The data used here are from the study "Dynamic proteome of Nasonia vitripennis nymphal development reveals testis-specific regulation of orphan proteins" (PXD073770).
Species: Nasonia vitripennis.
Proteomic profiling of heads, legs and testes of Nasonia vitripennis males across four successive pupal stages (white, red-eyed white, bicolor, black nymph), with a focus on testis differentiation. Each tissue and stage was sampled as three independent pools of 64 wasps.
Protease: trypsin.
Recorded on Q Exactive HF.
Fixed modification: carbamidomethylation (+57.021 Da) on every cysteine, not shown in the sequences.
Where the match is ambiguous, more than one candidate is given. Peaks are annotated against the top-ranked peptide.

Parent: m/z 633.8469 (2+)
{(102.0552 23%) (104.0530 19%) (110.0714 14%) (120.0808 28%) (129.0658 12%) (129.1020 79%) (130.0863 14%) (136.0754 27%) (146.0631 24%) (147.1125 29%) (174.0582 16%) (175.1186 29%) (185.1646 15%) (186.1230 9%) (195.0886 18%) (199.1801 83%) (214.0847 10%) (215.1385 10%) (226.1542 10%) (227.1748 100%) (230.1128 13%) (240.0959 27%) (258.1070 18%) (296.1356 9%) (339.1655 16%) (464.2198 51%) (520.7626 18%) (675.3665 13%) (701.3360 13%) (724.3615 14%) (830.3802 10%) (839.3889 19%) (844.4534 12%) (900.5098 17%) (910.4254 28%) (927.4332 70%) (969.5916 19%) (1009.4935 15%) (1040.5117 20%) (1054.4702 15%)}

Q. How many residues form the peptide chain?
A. 11 amino acid residues.

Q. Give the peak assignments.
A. imm E (102.0552), imm H (110.0714), y1-H2O (129.1020), y1-NH3 (130.0863), y1 (147.1125), a2 (199.1801), b2 (227.1748), y8²⁺ (464.2198), y9²⁺ (520.7626), y6 (701.3360), y7 (830.3802), y8 (927.4332), y9 (1040.5117)

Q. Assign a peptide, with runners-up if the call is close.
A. IILPEGCHSIK
Confidence: very strong

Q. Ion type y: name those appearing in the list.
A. y1, y6, y7, y8 and y9.

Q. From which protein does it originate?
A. Dolichyl-diphosphooligosaccharide--protein glycosyltransferase subunit 1 (100116460, A0A7M7J4Z7), residues 367 to 377.